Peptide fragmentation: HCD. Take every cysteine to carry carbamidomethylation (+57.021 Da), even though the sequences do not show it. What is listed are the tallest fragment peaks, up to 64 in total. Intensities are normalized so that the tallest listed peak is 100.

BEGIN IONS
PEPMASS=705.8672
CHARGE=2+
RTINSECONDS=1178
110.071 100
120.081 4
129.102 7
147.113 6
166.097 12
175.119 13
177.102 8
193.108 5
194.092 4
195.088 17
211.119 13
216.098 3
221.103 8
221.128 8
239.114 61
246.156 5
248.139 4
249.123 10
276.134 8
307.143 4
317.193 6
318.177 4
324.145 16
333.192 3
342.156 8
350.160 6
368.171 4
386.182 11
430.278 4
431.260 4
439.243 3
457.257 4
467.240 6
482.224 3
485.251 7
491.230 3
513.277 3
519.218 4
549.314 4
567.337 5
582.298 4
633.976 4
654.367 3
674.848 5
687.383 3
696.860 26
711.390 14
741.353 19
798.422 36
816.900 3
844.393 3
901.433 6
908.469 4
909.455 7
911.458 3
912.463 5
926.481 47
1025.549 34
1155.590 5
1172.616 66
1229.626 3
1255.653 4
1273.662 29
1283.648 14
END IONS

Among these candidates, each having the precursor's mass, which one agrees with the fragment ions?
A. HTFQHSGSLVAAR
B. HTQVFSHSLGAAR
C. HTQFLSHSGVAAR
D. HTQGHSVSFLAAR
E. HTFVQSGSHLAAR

Best fit: E
b and y ions matched: 9 for A, 8 for B, 6 for C, 8 for D and 18 for E.

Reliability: secure
Annotated peaks: imm H (110.07), imm F (120.08), y1 (175.12), a2 (211.12), int(QS) (216.10), b2-H2O (221.10), int(TF-CO) (221.13), b2 (239.11), y2 (246.16), int(TF) (249.12), y3 (317.19), b3-H2O (368.17), b3 (386.18), y4 (430.28), a4 (457.26), b4-H2O (467.24), b9-H2O++ (482.22), b4 (485.25), b9++ (491.23), y10++ (513.28), y5 (567.34), y6 (654.37), p-H2O++ (696.86), y7 (711.39), y8 (798.42), b8 (844.39), y9-H2O (908.47), y9-NH3 (909.46), y9 (926.48), y10 (1025.55), y11-NH3 (1155.59), y11 (1172.62), y12-H2O (1255.65), y12 (1273.66)